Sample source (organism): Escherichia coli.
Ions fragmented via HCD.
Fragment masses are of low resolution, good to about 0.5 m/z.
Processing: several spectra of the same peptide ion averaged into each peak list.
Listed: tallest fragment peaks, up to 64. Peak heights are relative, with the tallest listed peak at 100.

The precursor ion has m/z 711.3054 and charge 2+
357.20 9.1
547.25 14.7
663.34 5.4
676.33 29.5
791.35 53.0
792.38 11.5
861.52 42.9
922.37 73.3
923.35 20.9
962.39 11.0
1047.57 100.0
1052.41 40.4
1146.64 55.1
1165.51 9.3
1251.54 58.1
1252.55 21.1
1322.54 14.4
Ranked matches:
- VASIEMDEC(cam)DPR - 99%
Chemical formula: C56H92N16O23S2
Calculated mass: 1420.5963 Da
Cleavages seen: 6 of 11
Protein match: Glycerate 3-kinase (glxK, P77364)
Position in protein: 171-182
Species: Escherichia coli
Fragment ions: 547.25 = y4; 676.33 = y5; 791.35 = y6; 792.38 = y6 iso1; 922.37 = y7; 923.35 = y7 iso1; 1251.54 = y10; 1252.55 = y10 iso1; 1322.54 = y11